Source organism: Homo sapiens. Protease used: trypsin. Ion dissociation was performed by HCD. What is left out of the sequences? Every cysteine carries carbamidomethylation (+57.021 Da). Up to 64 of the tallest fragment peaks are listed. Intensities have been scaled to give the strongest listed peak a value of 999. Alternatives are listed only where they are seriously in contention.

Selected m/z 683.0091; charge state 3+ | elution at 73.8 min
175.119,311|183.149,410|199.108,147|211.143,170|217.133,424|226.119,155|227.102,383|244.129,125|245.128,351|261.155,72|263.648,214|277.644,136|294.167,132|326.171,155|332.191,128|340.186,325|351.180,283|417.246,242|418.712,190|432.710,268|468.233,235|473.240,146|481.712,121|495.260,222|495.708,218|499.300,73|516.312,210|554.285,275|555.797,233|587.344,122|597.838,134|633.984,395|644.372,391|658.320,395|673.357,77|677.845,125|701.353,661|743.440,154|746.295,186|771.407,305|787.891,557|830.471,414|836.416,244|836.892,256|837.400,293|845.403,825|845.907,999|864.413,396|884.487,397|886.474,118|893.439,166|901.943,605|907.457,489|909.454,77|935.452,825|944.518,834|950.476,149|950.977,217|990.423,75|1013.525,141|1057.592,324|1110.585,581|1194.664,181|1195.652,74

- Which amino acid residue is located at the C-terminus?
  Residue: arginine (R).

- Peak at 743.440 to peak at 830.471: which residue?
  The interval measures 87.031 and matches serine (S), residue mass 87.032.

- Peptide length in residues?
  It contains 17 residues.

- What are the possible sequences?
  FPLN(deam)GYCHLNSVQVLER - 99%

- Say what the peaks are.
  845.907 y14²⁺ M+1, 944.518 y8, 845.403 y14²⁺, 901.943 y15²⁺, 787.891 y13²⁺, 217.133 a2, 830.471 y7, 633.984 y16³⁺, 644.372 y5, 245.128 b2, 1057.592 y9, 175.119 y1, 837.400 y14-NH3²⁺ M+1, 836.892 y14-NH3²⁺, 417.246 y3, 495.708 b8²⁺, 950.977 y16²⁺ M+1, 516.312 y4, 1194.664 y10, 893.439 y15-NH3²⁺, 326.171 PLN(deam) internal, 743.440 y6, 950.476 y16²⁺, 473.240 b4, 597.838 y10²⁺, 677.845 y11²⁺, 990.423 b8